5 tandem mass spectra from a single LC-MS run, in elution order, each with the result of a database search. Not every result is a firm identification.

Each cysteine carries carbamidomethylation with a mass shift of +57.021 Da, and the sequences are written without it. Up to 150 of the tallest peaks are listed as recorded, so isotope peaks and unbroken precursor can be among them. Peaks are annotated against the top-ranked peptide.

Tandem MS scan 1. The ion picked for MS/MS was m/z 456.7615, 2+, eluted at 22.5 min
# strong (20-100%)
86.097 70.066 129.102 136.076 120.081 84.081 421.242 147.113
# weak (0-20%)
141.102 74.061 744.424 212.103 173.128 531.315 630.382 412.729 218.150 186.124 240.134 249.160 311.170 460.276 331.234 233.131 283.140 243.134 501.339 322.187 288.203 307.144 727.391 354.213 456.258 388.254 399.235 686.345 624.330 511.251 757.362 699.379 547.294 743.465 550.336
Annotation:
70.066: imm P
84.081: imm K-NH3
86.097: imm L/I
129.102: y1-H2O
141.102: a2
147.113: y1
212.103: int PN
218.150: y2
243.134: int EL
283.140: b3
311.170: int PNV
331.234: y3
412.729: y8-NH3²⁺
421.242: y8²⁺
460.276: y4
511.251: int PNVAE
531.315: y5
630.382: y6
727.391: y7-NH3
744.424: y7
Candidate: APNVAELAK
Confidence: 99%
Runners-up: none found
PTMs: none
Elemental formula: C40H69N11O13
Error: +0.9 ppm
Share of listed intensity explained: 75%
Measured neutral mass: 911.508 Da
Order not shown by the fragments: none

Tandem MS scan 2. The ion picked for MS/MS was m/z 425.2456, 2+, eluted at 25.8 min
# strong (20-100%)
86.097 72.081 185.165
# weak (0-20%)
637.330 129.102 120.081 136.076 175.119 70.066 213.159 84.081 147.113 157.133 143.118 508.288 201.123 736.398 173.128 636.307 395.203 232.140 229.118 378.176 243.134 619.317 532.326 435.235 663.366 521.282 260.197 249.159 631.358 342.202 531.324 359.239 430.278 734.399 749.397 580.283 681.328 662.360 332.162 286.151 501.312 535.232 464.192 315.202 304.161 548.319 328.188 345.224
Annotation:
72.081: imm V
86.097: imm L/I
136.076: imm Y
175.119: y1
185.165: a2
201.123: int VE-CO
213.159: b2
229.118: int VE
232.140: y2
243.134: int EI
342.202: b3
378.176: y3-NH3
395.203: y3
508.288: y4
619.317: y5-H2O
637.330: y5
736.398: y6
Candidate: IVEIYGR
Confidence: 95%
Runners-up: none found
PTMs: none
Elemental formula: C39H64N10O11
Error: +1.2 ppm
Share of listed intensity explained: 72%
Measured neutral mass: 848.477 Da
Order not shown by the fragments: none

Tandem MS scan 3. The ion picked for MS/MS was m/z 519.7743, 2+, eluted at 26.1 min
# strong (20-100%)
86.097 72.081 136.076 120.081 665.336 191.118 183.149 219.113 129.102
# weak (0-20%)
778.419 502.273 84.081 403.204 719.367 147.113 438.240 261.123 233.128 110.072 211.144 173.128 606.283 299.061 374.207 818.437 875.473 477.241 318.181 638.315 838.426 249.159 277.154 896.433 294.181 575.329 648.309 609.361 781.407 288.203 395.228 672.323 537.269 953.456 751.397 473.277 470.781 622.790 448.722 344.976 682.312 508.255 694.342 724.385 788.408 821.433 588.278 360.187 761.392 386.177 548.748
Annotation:
72.081: imm V
86.097: imm L/I
136.076: imm Y
183.149: int PI-CO
211.144: int PI
233.128: a2
249.159: int IY-CO
261.123: b2
277.154: int IY
374.207: b3
386.177: y4-NH3
403.204: y4
438.240: y8²⁺
473.277: int PIYV
502.273: y5
537.269: b4
648.309: y6-NH3
665.336: y6
761.392: y7-NH3
778.419: y7
875.473: y8
Candidate: YPIYVGGNR
Confidence: 80%
Runners-up: none found
Measured neutral mass: 1037.534 Da

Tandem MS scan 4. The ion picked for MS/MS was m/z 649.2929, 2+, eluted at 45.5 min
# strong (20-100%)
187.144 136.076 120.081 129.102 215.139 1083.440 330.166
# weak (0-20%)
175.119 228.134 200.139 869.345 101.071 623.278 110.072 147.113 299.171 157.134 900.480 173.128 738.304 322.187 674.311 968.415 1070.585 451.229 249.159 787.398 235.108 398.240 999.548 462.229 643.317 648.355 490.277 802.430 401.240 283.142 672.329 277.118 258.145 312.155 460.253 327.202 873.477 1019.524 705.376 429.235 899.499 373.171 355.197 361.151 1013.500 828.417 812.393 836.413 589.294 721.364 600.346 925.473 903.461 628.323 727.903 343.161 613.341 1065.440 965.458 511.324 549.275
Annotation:
120.081: imm F
175.119: y1
187.144: a2
215.139: b2
277.118: int EF
312.155: b3-H2O
322.187: y2
330.166: b3
401.240: a4
429.235: b4
451.229: y3
623.278: y5
738.304: y6
869.345: y7
968.415: y8
1065.440: y9-H2O
1083.440: y9
Candidate: TIDVMDGDEFR
Confidence: 99%
Runners-up: none found
PTMs: none
Elemental formula: C54H84N14O21S
Error: +4.3 ppm
Share of listed intensity explained: 52%
Measured neutral mass: 1296.571 Da
Order not shown by the fragments: T1-I2, G7-D8

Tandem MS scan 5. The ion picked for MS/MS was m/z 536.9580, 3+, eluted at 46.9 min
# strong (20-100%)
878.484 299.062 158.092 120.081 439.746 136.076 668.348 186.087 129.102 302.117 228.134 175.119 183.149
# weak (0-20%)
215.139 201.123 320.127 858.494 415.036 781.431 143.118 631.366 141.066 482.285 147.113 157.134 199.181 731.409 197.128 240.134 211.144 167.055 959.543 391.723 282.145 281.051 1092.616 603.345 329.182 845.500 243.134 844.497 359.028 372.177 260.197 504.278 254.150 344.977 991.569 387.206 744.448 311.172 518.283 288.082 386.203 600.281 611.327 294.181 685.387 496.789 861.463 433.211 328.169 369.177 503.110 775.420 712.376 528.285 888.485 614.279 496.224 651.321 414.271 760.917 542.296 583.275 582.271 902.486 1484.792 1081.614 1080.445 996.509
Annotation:
158.092: a2
175.119: y1
186.087: b2
282.145: b3-NH3
302.117: int SMT-H2O
320.127: int SMT
369.177: b4-NH3
386.203: b4
433.211: int LSMT
439.746: y8²⁺
482.285: y4
600.281: b6-H2O
611.327: y5
651.321: y6-NH3
668.348: y6
781.431: y7
861.463: y8-NH3
878.484: y8
991.569: y9
1092.616: y10
Candidate: NALSMTIPLGEGIHR
Confidence: 99%
Runners-up: none found
PTMs: none
Elemental formula: C69H117N21O21S
Error: +4.2 ppm
Share of listed intensity explained: 41%
Measured neutral mass: 1607.852 Da
Order not shown by the fragments: N1-A2, L3-S4, G12-H14

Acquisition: The digestion used trypsin. Source instrument: Q Exactive HF.